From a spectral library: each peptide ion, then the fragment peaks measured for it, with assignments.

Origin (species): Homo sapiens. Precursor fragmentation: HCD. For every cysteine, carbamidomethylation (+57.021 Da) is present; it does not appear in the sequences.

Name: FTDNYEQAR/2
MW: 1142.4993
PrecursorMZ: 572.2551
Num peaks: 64
120.0813 100 immonium F
121.0764 1
129.0665 2
136.0758 7 immonium Y
158.0942 4 y1-NH3
159.0920 2
171.0768 2
175.1194 14 y1
176.1075 55
186.0920 7
189.0875 3 int(TD-CO)
202.0826 1 int(DN-CO)
217.0821 5 int(TD)
217.0999 1
221.1289 46 a2
229.1308 1 y2-NH3
230.0778 5 int(DN)
231.1127 9 b2-H2O
246.1571 11 y2
249.1237 17 b2
251.1231 1
331.1218 2
346.1404 6 b3-H2O
356.2029 1 y3-H2O
357.1891 4 y3-NH3
364.1501 4 b3
374.2150 20 y3
433.1720 4
440.1864 1
485.2470 4 y4-H2O
487.2414 1
490.7185 2
491.2151 2
503.2581 29 y4
504.1910 1
550.7480 1
555.7445 1
564.2585 4
596.2374 3
607.2237 2
642.2654 1
666.3210 14 y5
667.3257 24
763.3383 4 y6-NH3
764.3404 4
765.3428 6
780.3641 12 y6
781.3673 34
878.3690 4 y7-NH3
879.3702 10
895.3910 17 y7
896.3954 66
897.3969 75
907.3651 2
979.4274 2
980.4294 9
981.4180 5
990.4067 1
991.3894 1
996.4410 3 y8
997.4439 20
998.4448 31
1007.4276 6
1008.4252 12
Reliability: 0.99

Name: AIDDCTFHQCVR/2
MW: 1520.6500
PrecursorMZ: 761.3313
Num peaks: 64
110.0714 22 immonium H
133.0425 7 immonium C(cam)
135.1222 7
136.0756 20
153.1335 5
157.1332 100 a2
175.0536 5
175.1192 31 y1
181.1390 16
185.1278 46 b2
199.0714 16
201.1238 5
276.0631 4 int(DC)
286.1015 6
290.0794 20
300.1537 13 b3
320.1353 5
344.1430 4 int(IDD)
363.0996 5
371.1194 5
401.1277 6
415.1847 8 b4
423.7040 5 y6++
434.2202 30 y3
434.4223 5
442.1364 9
458.2739 66
460.1504 9
474.2308 6 y7++
475.2874 5
499.7359 6
545.2539 5 y4-NH3
545.7329 14 y8-NH3++
554.2431 40 y8++
562.2751 59 y4
601.2972 20
611.7549 56 y9++
616.8345 17
660.7632 9 y10-NH3++
669.2703 72 y10++
682.3051 6 y5-NH3
699.3354 97 y5
721.3373 5
725.8077 17 y11++
728.9509 5
733.2211 9
739.3629 5
739.8693 28
752.3290 9 p-H2O++
753.4420 6
818.4829 5
846.4025 58 y6
898.5101 6
908.3427 5
915.5427 79
947.4529 51 y7
960.3814 8 b8
1044.5635 7
1088.4390 7 b9
1107.4868 33 y8
1145.6074 5
1222.4988 28 y9
1320.4969 7 y10-NH3
1337.5356 79 y10
Reliability: 0.99

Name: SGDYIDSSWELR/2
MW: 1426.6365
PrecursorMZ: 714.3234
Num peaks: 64
101.0712 2
112.0869 2 immonium R-NH3
117.0658 7 a2
119.0488 2
120.0807 11
129.1021 4
136.0754 87 immonium Y
145.0604 26 b2
158.0922 4 y1-NH3
159.0911 7 immonium W
173.1281 6
175.1185 25 y1
187.1439 5
188.1025 10
201.1229 5 int(ID-CO)
205.0967 3
215.1382 6
217.0809 3
229.1172 3 int(ID)
242.0762 3 b3-H2O
246.1557 3
249.1591 14 int(YI-CO)
251.1019 21 int(DY-CO)
260.0870 100 b3
271.1754 4 y2-NH3
274.1184 2 int(SW)
277.1541 4 int(YI)
279.0963 7 int(DY)
280.1290 2
288.1162 2
288.2022 23 y2
290.1161 2
316.1244 2
328.1495 8
336.1184 4 int(GDY)
373.1719 2
377.1452 3
378.1304 4
382.2063 3
392.1832 2 int(DYI)
395.1552 28 a4
400.2187 2 y3-NH3
405.1396 3 b4-H2O
417.2466 5 y3
423.1500 15 b4
463.2154 2
490.2348 4
491.2148 3
508.2417 4 a5
536.2307 2 b5
603.3248 7 y4
605.2163 2
620.3197 2
690.3555 12 y5
751.3600 3
777.3868 46 y6
874.4022 6 y7-H2O
875.3930 5 y7-NH3
892.4131 85 y7
987.4821 3 y8-H2O
1005.4972 40 y8
1043.5121 3
1168.5601 8 y9
1283.5829 2 y10
Reliability: 0.99

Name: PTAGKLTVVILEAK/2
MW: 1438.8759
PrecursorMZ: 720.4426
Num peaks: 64
120.0805 21
129.1017 100 y1-H2O
130.0856 24 y1-NH3
136.0753 25
147.1123 30 y1
171.1120 31 a2
175.1180 7
181.0961 46 b2-H2O
186.1226 27 int(GK)
199.1065 20 b2
199.1799 6
200.1381 13 y2-H2O
207.1119 8
215.1373 8 int(LT)
218.1486 74 y2
243.1324 10 int(LE)
252.1333 47 b3-H2O
257.1595 8 int(AGK)
260.1956 11
270.1439 9 b3
300.1886 8 int(TVV)
312.2234 7
314.1700 8 int(LEA)
327.1646 13 b4
329.1820 40 y3-H2O
347.1877 9 y3
413.2734 19 int(LTVV)
438.4622 11
455.2592 34 b5
460.2727 44 y4
508.3484 10
526.3632 8
550.3335 25 b6-H2O
568.3425 25 b6
570.3572 8
573.3584 36 y5
621.3930 6 y12++
621.8909 9 y12++ iso1
662.9089 8 y13-H2O++
668.4041 7
671.9131 12 y13++
672.4242 43 y6
676.9071 36
701.3738 22
702.4243 11
709.4163 7
711.4481 9
711.9380 8
750.4592 8
768.4576 7 b8
771.4921 24 y7
867.5302 25 b9
872.5431 71 y8
881.5547 6
916.4535 7
980.6136 26 b10
985.6231 88 y9
1068.5414 8
1113.7253 8 y10
1114.7112 10
1170.7417 31 y11
1223.7433 8
1241.7843 11 y12
1242.7866 27
Reliability: 0.99

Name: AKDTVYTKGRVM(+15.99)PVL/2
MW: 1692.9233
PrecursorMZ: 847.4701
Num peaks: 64
129.1025 17
169.1335 4 int(PV-CO)
197.1286 8 int(PV)
200.1396 9 b2
272.1256 3
297.1567 3 b3-H2O
298.1396 6 b3-NH3
315.1664 11 b3
316.1486 3 int(DTV)
328.2232 15 y3
373.1716 5
398.2025 3 b4-H2O
416.2135 7 b4
444.2472 2 int(KDTV)
472.2401 5
475.2591 4 y4
487.2883 6 a5
497.2719 8 b5-H2O
515.2828 15 b5
590.3292 2 y10++
596.3468 5
650.3522 4 a6
651.8652 3
658.3887 4 y12-CH4SO++
660.3380 3 b6-H2O
678.3439 8 b6
683.8619 13 b12++
690.3892 10 y12++
715.9025 7 y13-CH4SO++
723.4509 9 y7-CH4SO
732.3860 3 b13++
735.9261 3
747.9036 12 y13++
749.9240 8
758.9296 3
761.3826 3 b7-H2O
767.9258 9
779.3939 5 b7
781.9224 22 b14++
787.4496 18 y7
790.9263 3
806.4648 8
811.9516 4 y14++
815.4699 100 p-CH4SO++
838.4644 13 p-H2O++
851.5424 6 y8-CH4SO
907.4895 7 b8
915.5459 13 y8
952.5945 13 y9-CH4SO
1016.5917 23 y9
1048.5597 3
1115.6583 27 y10-CH4SO
1120.6146 3 b10
1179.6565 43 y10
1214.7343 5 y11-CH4SO
1219.6759 4 b11
1278.7224 9 y11
1302.7213 5 b12-CH4SO
1315.7749 4 y12-CH4SO
1366.7178 11 b12
1379.7743 5 y12
1380.7598 2
1430.7982 4 y13-CH4SO
1494.7963 6 y13
Reliability: 0.99

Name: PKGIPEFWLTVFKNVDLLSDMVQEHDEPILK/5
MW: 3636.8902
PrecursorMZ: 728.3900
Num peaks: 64
101.0709 22 immonium Q
102.0548 25 immonium E
104.0527 26 immonium M
110.0711 26 immonium H
120.0804 100 immonium F
129.1018 74 y1-H2O
130.0646 19
130.0856 13 y1-NH3
135.1219 46
136.0751 64
143.1171 14 int(GI-CO)
147.1122 22 y1
153.1319 9
157.1329 12
159.0759 8
159.0908 47 immonium W
171.1120 9 int(GI)
173.1278 26 int(TV-CO)
175.1184 9
185.1277 10
185.1640 12
187.1064 8
187.1434 11 y3++
197.1281 10 int(LT-H2O)
199.1796 25 int(LL-CO)
201.1225 31 int(TV)
213.1589 8
215.1377 17 int(LT)
226.1536 10 b2
227.1013 12 int(PE)
227.1743 13 int(LL)
229.1170 9 int(DL)
243.1314 10
260.1959 14 y2
276.1695 8 int(FK)
304.0952 10
396.2592 12 b4
464.2572 9
470.3305 12 y4
478.2525 11 b8++
604.3109 9 y10++
669.8395 9 y11++
685.3261 17
713.3917 8
715.4064 8
756.3640 25
769.4254 13 b7
770.8598 33 y13++
822.4423 9
827.4033 39 y14++
840.4530 11
851.4497 11 y7
857.4412 16 y22+++
884.4542 8
895.4755 10
917.5109 8
927.4909 9 b16-H2O++
936.4964 12 b16++
937.4819 14 b8-H2O
943.4838 8
953.5344 8
955.5086 13 b8
957.4980 8
993.0452 9 b17++
Reliability: 0.90